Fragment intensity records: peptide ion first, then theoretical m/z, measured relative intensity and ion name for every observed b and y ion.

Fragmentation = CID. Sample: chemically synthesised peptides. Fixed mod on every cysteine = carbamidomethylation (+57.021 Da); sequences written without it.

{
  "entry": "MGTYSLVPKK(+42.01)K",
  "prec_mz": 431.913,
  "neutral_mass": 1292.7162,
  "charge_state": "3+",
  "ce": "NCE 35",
  "mz_array": [189.069, 271.687, 290.117, 421.279, 502.811, 542.366, 553.334, 574.313, 581.845, 653.296],
  "intensity_array": [2, 4, 2, 2, 7, 7, 20, 1, 100, 2],
  "annotation": ["b2", "y4^2", "b3", "y7^2", "y8^2", "y4", "y9^2", "b10^2", "y10^2", "b6"]
}

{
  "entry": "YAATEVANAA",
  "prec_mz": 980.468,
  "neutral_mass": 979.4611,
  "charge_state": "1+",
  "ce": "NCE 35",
  "mz_array": [445.241, 536.235, 574.283, 635.304, 675.331, 706.341, 746.368, 820.384, 891.421],
  "intensity_array": [4, 3, 3, 12, 6, 13, 3, 27, 100],
  "annotation": ["y5", "b5", "y6", "b6", "y7", "b7", "y8", "b8", "b9"]
}

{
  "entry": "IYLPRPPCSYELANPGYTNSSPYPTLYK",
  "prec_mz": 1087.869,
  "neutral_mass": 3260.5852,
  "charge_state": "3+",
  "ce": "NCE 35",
  "mz_array": [423.260, 621.361, 643.393, 688.837, 745.379, 745.862, 780.898, 784.424, 794.388, 837.919, 851.410, 881.477, 886.445, 914.956, 943.470, 968.509, 996.488, 997.529, 1047.012, 1055.541, 1104.033, 1147.549, 1169.584, 1191.065, 1213.054, 1247.624, 1270.631, 1310.107, 1321.123, 1376.667, 1420.173, 1433.695, 1436.684, 1476.715, 1489.751, 1490.716, 1493.226, 1558.247, 1560.788, 1587.769, 1674.831, 1701.812, 1772.849],
  "intensity_array": [2, 18, 7, 7, 10, 2, 22, 2, 100, 37, 17, 31, 6, 12, 2, 20, 40, 15, 18, 15, 4, 15, 18, 16, 1, 2, 29, 7, 17, 5, 2, 9, 8, 8, 4, 12, 3, 6, 12, 34, 28, 7, 1],
  "annotation": ["y3", "y5", "b5", "b11^2", "b12^2", "y13^2", "b13^2", "y6", "y14^2", "b14^2", "y15^2", "y7", "b15^2", "b16^2", "y17^2", "y8", "b17^2", "b8", "b18^2", "y9", "b19^2", "b20^2", "y10", "b21^2", "y21^2", "b10", "y11", "y23^2", "b23^2", "b11", "b25^2", "y12", "y25^2", "b26^2", "b12", "y13", "y26^2", "b27^2", "b13", "y14", "b14", "y15", "y16"]
}

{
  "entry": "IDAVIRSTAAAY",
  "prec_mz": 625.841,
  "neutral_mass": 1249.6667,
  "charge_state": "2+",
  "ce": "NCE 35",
  "mz_array": [182.081, 229.118, 253.118, 300.155, 324.155, 370.190, 395.193, 399.224, 426.732, 428.748, 464.267, 476.267, 496.240, 499.785, 511.785, 512.308, 535.304, 569.299, 583.272, 668.409, 739.373, 755.441, 852.457, 856.489, 927.526, 951.526, 998.563, 1022.563, 1069.600],
  "intensity_array": [8, 4, 16, 7, 5, 4, 7, 9, 4, 1, 2, 3, 5, 19, 9, 14, 100, 2, 6, 9, 19, 4, 23, 18, 22, 5, 43, 7, 27],
  "annotation": ["y1", "b2", "y2", "b3", "y3", "y7^2", "y4", "b4", "y8^2", "b8^2", "b9^2", "y9^2", "y5", "b10^2", "y10^2", "b5", "b11^2", "y11^2", "y6", "b6", "y7", "b7", "y8", "b8", "b9", "y9", "b10", "y10", "b11"]
}

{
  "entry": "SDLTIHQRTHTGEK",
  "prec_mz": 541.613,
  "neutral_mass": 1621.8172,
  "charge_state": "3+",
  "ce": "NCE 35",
  "mz_array": [203.066, 316.150, 333.177, 414.720, 417.198, 434.225, 476.254, 478.749, 526.778, 530.282, 547.279, 571.283, 595.307, 603.821, 645.831, 654.344, 667.341, 672.331, 674.342, 710.886, 738.863, 768.400, 795.400, 828.432],
  "intensity_array": [6, 4, 2, 3, 5, 3, 3, 18, 5, 8, 6, 2, 6, 37, 13, 100, 5, 2, 5, 78, 33, 9, 1, 1],
  "annotation": ["b2", "b3", "y3", "y7^2", "b4", "y4", "b8^2", "y8^2", "b9^2", "b5", "y9^2", "y5", "b10^2", "y10^2", "b11^2", "y11^2", "b6", "y6", "b12^2", "y12^2", "b13^2", "y13^2", "b7", "y7"]
}

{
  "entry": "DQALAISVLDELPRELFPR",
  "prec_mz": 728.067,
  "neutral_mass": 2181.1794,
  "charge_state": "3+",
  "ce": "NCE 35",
  "mz_array": [244.093, 315.130, 419.240, 428.214, 457.764, 499.251, 514.306, 578.827, 612.335, 636.341, 692.883, 699.367, 742.417, 785.933, 798.436, 842.475, 877.994, 911.520, 934.536, 970.054, 1155.589, 1268.673],
  "intensity_array": [11, 16, 2, 10, 18, 16, 7, 6, 11, 20, 23, 7, 18, 73, 4, 72, 100, 4, 51, 90, 2, 3],
  "annotation": ["b2", "b3", "y3", "b4", "y7^2", "b5", "y8^2", "y9^2", "b6", "y10^2", "y11^2", "b7", "y12^2", "y13^2", "b8", "y14^2", "y15^2", "b9", "y16^2", "y17^2", "b11", "b12"]
}

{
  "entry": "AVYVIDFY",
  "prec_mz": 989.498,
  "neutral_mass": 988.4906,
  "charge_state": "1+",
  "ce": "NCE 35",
  "mz_array": [334.176, 433.245, 546.329, 557.261, 656.329, 661.356, 808.424, 819.392],
  "intensity_array": [4, 10, 13, 3, 3, 16, 100, 9],
  "annotation": ["b3", "b4", "b5", "y4", "y5", "b6", "b7", "y6"]
}

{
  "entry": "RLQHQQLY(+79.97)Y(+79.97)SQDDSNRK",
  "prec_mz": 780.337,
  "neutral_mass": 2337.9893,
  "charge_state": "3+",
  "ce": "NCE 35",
  "mz_array": [270.192, 396.217, 398.251, 452.759, 475.220, 504.289, 535.310, 574.274, 596.735, 619.316, 663.369, 695.789, 718.250, 734.343, 739.305, 791.427, 803.334, 838.821, 860.848, 862.401, 902.851, 904.511, 918.361, 949.433, 971.380, 1018.899, 1096.949, 1147.541, 1435.493],
  "intensity_array": [2, 4, 1, 4, 2, 3, 4, 7, 1, 4, 3, 5, 6, 5, 100, 2, 2, 1, 4, 2, 1, 3, 6, 3, 3, 1, 1, 2, 1],
  "annotation": ["b2", "b6^2", "b3", "b7^2", "y8^2", "y4", "b4", "b8^2", "y9^2", "y5", "b5", "b9^2", "y10^2", "y6", "b10^2", "b6", "b11^2", "y12^2", "b12^2", "y7", "y13^2", "b7", "b13^2", "y8", "y14^2", "b15^2", "b16^2", "b8", "y10"]
}